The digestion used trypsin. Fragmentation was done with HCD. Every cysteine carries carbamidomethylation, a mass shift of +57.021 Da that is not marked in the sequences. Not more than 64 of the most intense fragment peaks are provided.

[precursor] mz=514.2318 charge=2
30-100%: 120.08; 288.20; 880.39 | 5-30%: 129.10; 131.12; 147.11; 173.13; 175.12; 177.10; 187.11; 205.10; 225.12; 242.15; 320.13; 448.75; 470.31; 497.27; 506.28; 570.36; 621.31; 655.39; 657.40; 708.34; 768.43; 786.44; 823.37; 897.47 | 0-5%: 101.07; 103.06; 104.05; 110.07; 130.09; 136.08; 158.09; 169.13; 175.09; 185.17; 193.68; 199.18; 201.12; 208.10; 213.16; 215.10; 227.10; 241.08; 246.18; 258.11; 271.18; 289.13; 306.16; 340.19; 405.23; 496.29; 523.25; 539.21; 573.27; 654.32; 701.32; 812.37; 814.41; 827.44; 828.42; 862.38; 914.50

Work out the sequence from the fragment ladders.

Precursor (2+) at m/z 514.2318: neutral mass 1026.449 Da.

y series, read from the C-terminus, beginning at water plus a proton (19.018):
y1 175.12: +156.10 = R
y2 306.16: +131.04 = M
y3 405.23: +99.07 = V
y4 506.28: +101.05 = T
y5 621.31: +115.03 = maybe D
y6 708.34: +87.03 = S
y7 823.37: +115.03 = D
y8 880.39: +57.02 = G
Mass difference, last y ion to MH+: 147.07 = F

Reading from the N-terminal end, the b series starts at a proton (1.007):
b2 205.10: +204.09 = a gap that may be F + G (this step gives no order)
b3 320.13: +115.03 = D

Combined: FGDS[115.03]TVMR. These steps give only the mass of each gap.

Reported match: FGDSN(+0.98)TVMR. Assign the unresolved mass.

115.03: N(+0.98), 115.027 by calculation
Peptide mass: 1026.444 Da (calculated).

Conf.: confident
Peak labels: imm. M = 104.05; imm. F = 120.08; y1-NH3 = 158.09; int(TV-CO) = 173.13; y1 = 175.12; a2 = 177.10; int(TV) = 201.12; b2 = 205.10; y2-NH3 = 289.13; y2 = 306.16; b3 = 320.13; y3 = 405.23; y4 = 506.28; y5 = 621.31; y6 = 708.34; y7 = 823.37; y8-H2O = 862.38; y8 = 880.39